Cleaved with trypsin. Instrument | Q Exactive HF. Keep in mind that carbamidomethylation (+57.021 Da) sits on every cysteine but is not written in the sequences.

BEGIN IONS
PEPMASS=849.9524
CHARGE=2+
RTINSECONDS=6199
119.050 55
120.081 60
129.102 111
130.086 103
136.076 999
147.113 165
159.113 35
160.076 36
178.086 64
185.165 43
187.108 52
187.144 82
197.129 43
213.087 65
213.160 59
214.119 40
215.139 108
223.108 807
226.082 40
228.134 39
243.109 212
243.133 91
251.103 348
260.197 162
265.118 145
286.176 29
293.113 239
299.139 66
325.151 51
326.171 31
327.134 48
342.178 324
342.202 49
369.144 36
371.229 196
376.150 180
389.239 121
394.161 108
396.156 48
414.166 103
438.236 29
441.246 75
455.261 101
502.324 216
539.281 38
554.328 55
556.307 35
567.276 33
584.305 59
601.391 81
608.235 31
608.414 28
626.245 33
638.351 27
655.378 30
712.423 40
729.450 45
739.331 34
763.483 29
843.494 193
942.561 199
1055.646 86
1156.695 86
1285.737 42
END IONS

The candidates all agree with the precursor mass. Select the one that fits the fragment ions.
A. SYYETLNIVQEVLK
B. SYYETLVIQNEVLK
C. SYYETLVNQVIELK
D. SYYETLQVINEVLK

The peptide is SYYETLVNQVIELK (C).

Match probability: 99%
Assigned peaks: y1-H2O = 129.102, y1-NH3 = 130.086, imm. Y = 136.076, y1 = 147.113, LV-CO internal = 185.165, TL-CO internal = 187.144, TL-H2O internal = 197.129, LV internal = 213.160, VN internal = 214.119, TL internal = 215.139, a2 = 223.108, QV internal = 228.134, NQ internal = 243.109, IE internal = 243.133, b2 = 251.103, y2 = 260.197, YE-CO internal = 265.118, YE internal = 293.113, YY-CO internal = 299.139, YY internal = 327.134, VNQ internal = 342.178, VIE internal = 342.202, y3-H2O = 371.229, YET-H2O internal = 376.150, y3 = 389.239, YET internal = 394.161, b3-H2O = 396.156, b3 = 414.166, VNQV internal = 441.246, LVNQ internal = 455.261, y4 = 502.324, y5 = 601.391, b5-H2O = 626.245, y6-NH3 = 712.423, y6 = 729.450, b6-H2O = 739.331, y7 = 843.494, y8 = 942.561, y9 = 1055.646, y10 = 1156.695, y11 = 1285.737